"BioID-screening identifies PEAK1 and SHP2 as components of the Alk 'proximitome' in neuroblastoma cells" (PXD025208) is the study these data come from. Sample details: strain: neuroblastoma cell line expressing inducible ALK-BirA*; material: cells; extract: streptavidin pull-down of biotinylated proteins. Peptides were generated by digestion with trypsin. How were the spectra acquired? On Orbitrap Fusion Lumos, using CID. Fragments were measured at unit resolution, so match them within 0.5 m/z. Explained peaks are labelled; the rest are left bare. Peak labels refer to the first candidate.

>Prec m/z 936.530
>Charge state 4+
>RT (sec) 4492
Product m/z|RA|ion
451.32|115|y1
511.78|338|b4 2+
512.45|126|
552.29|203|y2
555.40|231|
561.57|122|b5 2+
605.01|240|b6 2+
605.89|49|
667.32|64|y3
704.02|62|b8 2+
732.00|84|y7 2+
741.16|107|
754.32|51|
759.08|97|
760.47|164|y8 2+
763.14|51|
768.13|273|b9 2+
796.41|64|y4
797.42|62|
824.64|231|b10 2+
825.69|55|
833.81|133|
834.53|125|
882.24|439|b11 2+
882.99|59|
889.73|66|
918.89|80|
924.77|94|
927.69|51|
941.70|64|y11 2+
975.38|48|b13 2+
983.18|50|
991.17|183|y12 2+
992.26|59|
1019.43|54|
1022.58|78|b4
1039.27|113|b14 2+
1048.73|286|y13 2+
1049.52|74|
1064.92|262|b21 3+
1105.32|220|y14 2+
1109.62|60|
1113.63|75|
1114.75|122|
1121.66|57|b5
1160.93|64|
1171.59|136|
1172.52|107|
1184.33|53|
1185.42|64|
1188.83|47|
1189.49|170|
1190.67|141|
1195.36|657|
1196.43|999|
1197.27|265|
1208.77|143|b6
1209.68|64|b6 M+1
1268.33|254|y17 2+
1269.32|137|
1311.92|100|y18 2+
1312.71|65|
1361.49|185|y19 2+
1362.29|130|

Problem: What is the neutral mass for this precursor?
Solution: Take the m/z, subtract 1.00728, multiply what remains by 4, and you get 3742.091 Da.

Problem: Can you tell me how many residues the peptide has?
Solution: Residue count: 23.

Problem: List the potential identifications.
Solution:
1) [+304.2071]-K[+304.2071]LGDVSPTQIDVSQFGSFK[+304.2071]EDTK[+304.2071]	99%